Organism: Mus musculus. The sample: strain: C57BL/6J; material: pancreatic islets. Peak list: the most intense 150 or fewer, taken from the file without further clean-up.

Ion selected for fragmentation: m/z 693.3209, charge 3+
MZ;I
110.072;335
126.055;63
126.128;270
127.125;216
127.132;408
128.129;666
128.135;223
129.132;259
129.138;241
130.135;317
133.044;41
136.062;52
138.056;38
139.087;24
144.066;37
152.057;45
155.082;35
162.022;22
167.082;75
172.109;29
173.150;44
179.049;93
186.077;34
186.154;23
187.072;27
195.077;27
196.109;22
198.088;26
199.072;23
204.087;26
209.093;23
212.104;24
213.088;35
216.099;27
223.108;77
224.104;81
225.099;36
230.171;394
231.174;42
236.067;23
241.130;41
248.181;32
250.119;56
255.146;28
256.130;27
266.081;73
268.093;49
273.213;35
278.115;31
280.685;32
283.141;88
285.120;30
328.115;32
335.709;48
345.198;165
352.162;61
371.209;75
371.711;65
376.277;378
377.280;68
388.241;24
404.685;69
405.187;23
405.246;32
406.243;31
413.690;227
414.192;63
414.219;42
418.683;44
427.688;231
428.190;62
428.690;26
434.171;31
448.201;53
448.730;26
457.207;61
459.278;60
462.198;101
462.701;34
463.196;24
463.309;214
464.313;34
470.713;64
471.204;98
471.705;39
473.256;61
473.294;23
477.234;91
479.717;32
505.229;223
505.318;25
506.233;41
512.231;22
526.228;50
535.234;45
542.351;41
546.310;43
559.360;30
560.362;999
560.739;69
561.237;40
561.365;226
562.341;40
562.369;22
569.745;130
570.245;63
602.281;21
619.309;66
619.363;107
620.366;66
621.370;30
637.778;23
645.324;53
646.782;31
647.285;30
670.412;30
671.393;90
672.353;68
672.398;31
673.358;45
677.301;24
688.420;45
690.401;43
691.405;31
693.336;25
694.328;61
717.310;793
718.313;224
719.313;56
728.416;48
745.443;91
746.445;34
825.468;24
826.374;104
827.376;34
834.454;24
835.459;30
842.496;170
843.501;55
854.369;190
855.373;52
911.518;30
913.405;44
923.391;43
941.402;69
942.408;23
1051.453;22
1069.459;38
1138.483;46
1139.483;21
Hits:
1) (tmt)-DC(cam)PDHSQS(ph)PGQPSK(tmt) | 0.99
Calculated monoisotopic mass: 2076.9342 Da; Intensity explained: 74%; Protein match: Zinc finger and BTB domain-containing protein 11 (Zbtb11, G5E8B9); Location: 466-479; Species: Mus musculus; Measured neutral mass: 2076.941 Da; Order taken from the database: none
Peaks accounted for: 110.072 -> imm. H | 126.128 -> tag reporter | 127.125 -> tag reporter | 127.132 -> tag reporter | 128.129 -> tag reporter | 128.135 -> tag reporter | 129.132 -> tag reporter | 129.138 -> tag reporter | 130.135 -> tag reporter | 133.044 -> imm. C(cam) | 155.082 -> internal PG | 198.088 -> internal SQ-H2O | 213.088 -> internal PD | 216.099 -> internal SQ | 225.099 -> internal HS | 230.171 -> intact tag | 231.174 -> intact tag iso1 | 280.685 -> y3++ | 283.141 -> internal PGQ | 335.709 -> y4-H2O++ | 345.198 -> b1 | 376.277 -> y1 | 377.280 -> y1 iso1 | 418.683 -> b5-H2O++ | 427.688 -> b5++ | 428.190 -> b5++ iso1 | 428.690 -> b5++ iso2 | 462.198 -> b6-H2O++ | 462.701 -> b6-H2O++ iso1 | 463.196 -> b6-H2O++ iso2 | 463.309 -> y2 | 464.313 -> y2 iso1 | 471.204 -> b6++ | 471.705 -> b6++ iso1 | 477.234 -> a2 | 505.229 -> b2 | 506.233 -> b2 iso1 | 526.228 -> b7-H2O++ | 535.234 -> b7++ | 542.351 -> y3-H2O | 560.362 -> y3 | 561.365 -> y3 iso1 | 562.369 -> y3 iso2 | 569.745 -> b8-H3PO4++ | 570.245 -> b8-H3PO4++ iso1 | 602.281 -> b3 | 646.782 -> b10-H3PO4++ | 647.285 -> b10-H3PO4++ iso1 | 670.412 -> y4-H2O | 671.393 -> y4-NH3 | 672.398 -> y4-NH3 iso1 | 688.420 -> y4 | 717.310 -> b4 | 718.313 -> b4 iso1 | 719.313 -> b4 iso2 | 728.416 -> y5-NH3 | 745.443 -> y5 | 746.445 -> y5 iso1 | 825.468 -> y6-NH3 | 826.374 -> a5 | 827.376 -> a5 iso1 | 842.496 -> y6 | 843.501 -> y6 iso1 | 854.369 -> b5 | 855.373 -> b5 iso1 | 911.518 -> y7-H3PO4 | 913.405 -> a6 | 923.391 -> b6-H2O | 941.402 -> b6 | 942.408 -> b6 iso1 | 1051.453 -> b7-H2O | 1069.459 -> b7 | 1138.483 -> b8-H3PO4 | 1139.483 -> b8-H3PO4 iso1